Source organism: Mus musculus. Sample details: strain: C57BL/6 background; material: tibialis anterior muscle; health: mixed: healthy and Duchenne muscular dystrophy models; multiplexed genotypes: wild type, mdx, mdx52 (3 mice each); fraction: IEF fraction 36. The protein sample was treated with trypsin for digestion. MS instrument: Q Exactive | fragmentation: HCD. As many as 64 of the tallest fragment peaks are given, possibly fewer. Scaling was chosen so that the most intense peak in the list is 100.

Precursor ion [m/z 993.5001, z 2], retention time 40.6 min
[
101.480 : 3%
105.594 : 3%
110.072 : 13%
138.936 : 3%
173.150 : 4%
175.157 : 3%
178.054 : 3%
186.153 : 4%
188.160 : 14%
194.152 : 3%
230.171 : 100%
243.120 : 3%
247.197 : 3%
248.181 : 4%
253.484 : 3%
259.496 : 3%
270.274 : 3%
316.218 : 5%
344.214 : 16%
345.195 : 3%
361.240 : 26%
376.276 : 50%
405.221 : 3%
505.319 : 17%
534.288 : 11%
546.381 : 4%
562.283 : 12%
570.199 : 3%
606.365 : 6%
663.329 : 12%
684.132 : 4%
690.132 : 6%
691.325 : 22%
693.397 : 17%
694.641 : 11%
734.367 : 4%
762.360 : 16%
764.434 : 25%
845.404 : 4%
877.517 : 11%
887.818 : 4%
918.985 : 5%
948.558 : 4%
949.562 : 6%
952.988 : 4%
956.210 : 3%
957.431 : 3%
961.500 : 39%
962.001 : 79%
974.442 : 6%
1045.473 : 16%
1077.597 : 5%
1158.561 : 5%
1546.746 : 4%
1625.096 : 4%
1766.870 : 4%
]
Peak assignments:
ion	m/z
y1 +K[+229.1629]	376.276
y2 +E	505.319
y3 +T	606.365
y4 +S	693.397
y5 +A	764.434
y6 +L	877.517
y7 +A	948.558
y8 +E	1077.597
b1 +[+229.1629]-N	344.214
b2 +W[+31.9898]	562.283
b3 +E	691.325
b4 +A	762.360
b5-CH4SO	845.404
b6-CH4SO	974.442
b7-CH4SO	1045.473
b8-CH4SO	1158.561
a1	316.218
a2	534.288
a3	663.329
a4	734.367
precursor-CH4SO^2	961.500
whole tag	230.171
precursor-CH4SO^2 13C	962.001
Interpretation: [+229.1629]-NW[+31.9898]EAM[+15.9949]EALASTEK[+229.1629]
Chance of being right: 0.90
Other possibilities: none in contention
Modified residues: a TMT 6/10/11-plex tag on the N-terminus, dioxidation on W2, oxidation on M5 and a TMT 6/10/11-plex tag on K13
Monoisotopic mass: 1984.9818 Da
Backbone bonds with an ion: 12 of 12
Protein match: Kinectin (Ktn1, Q61595)
Neutral mass: 1984.986 Da
Order not shown by the fragments: none